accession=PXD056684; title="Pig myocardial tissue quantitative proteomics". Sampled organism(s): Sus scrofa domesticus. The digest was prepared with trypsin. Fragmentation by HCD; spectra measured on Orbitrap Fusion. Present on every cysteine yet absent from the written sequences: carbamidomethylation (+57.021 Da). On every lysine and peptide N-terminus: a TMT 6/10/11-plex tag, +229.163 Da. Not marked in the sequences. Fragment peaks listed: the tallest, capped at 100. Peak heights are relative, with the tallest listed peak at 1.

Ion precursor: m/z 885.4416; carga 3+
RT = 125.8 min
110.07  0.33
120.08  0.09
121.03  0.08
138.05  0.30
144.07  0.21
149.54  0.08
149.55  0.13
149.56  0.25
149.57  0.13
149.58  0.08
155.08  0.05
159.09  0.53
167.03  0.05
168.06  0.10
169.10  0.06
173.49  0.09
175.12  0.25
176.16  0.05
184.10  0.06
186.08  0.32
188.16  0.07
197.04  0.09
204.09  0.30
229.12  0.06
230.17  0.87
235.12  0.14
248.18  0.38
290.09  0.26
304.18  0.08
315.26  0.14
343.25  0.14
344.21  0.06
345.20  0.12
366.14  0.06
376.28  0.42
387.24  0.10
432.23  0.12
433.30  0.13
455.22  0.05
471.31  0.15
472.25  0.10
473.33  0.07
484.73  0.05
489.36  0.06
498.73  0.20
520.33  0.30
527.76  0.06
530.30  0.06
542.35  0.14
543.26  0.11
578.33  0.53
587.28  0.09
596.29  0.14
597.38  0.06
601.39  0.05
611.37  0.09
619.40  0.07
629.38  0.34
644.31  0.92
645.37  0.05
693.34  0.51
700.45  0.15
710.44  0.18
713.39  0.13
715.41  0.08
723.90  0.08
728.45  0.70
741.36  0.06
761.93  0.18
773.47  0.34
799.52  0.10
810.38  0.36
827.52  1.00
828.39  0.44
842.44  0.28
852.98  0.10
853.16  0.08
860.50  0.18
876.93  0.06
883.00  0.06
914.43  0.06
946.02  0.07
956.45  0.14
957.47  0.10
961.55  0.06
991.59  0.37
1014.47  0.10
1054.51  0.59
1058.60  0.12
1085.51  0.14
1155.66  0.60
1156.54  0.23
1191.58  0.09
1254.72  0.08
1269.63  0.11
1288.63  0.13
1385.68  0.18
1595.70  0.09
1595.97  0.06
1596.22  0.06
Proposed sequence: DSPDPSWAALPPHPDEGALPAER
Estimated confidence: firm, 99%
Other candidates: n/a
Molecular formula: C115[13C]4H177N30[15N]O38
Calculated mass: 2653.2975 Da
Error: +2.0 ppm
Matched intensity: 37%
Bonds covered: 17 of 22
Peak labels:
110.07 Imm-H
159.09 Imm-W
175.12 y1
230.17 intact tag
345.20 b1
432.23 b2
455.22 y4-NH3
472.25 y4
527.76 y10^2
587.28 y11-H2O^2
596.29 y11^2
644.31 b4
693.34 y13^2
713.39 y7
741.36 b5
810.38 b6-H2O
828.39 b6
842.44 y8
957.47 y9
1014.47 b7
1054.51 y10
1085.51 b8
1156.54 b9
1191.58 y11
1269.63 b10
1288.63 y12
1385.68 y13